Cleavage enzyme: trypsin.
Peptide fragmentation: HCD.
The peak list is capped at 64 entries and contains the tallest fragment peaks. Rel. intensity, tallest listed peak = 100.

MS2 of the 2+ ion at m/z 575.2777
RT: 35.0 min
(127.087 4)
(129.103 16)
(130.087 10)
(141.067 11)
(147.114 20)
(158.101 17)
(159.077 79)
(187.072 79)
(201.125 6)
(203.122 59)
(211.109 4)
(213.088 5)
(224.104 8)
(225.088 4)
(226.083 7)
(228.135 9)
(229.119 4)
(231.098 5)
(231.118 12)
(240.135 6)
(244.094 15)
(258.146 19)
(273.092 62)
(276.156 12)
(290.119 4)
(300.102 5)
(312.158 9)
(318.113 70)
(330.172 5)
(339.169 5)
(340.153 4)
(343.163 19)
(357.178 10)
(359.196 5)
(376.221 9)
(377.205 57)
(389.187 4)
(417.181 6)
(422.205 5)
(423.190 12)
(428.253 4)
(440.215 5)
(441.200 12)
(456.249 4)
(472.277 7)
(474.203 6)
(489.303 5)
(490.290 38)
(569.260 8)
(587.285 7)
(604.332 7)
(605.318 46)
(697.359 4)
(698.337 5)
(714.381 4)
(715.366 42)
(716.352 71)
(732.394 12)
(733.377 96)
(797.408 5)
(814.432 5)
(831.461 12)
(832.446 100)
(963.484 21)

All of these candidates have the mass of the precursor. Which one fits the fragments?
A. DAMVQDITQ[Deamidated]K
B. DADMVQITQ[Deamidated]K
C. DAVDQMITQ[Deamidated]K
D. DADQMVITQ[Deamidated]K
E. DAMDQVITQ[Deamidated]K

The answer is DAMVQDITQ[Deamidated]K, option A.

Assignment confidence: 99%
Annotation: y1-H2O at 129.103 | y1-NH3 at 130.087 | y1 at 147.114 | a2 at 159.077 | b2 at 187.072 | internal DI-CO at 201.125 | internal MV-CO at 203.122 | internal TQ[Deamidated]-H2O at 213.088 | internal VQ at 228.135 | internal DI at 229.119 | internal TQ[Deamidated] at 231.098 | internal MV at 231.118 | internal QD at 244.094 | y2-H2O at 258.146 | y2 at 276.156 | a3 at 290.119 | b3-H2O at 300.102 | b3 at 318.113 | internal VQD at 343.163 | internal QDI at 357.178 | y3-H2O at 359.196 | y3 at 377.205 | a4 at 389.187 | b4 at 417.181 | internal VQDI at 456.249 | y4-H2O at 472.277 | internal MVQD at 474.203 | y4 at 490.290 | y5 at 605.318 | y6-H2O at 715.366 | y6-NH3 at 716.352 | y6 at 733.377 | y7-H2O at 814.432 | y7 at 832.446 | y8 at 963.484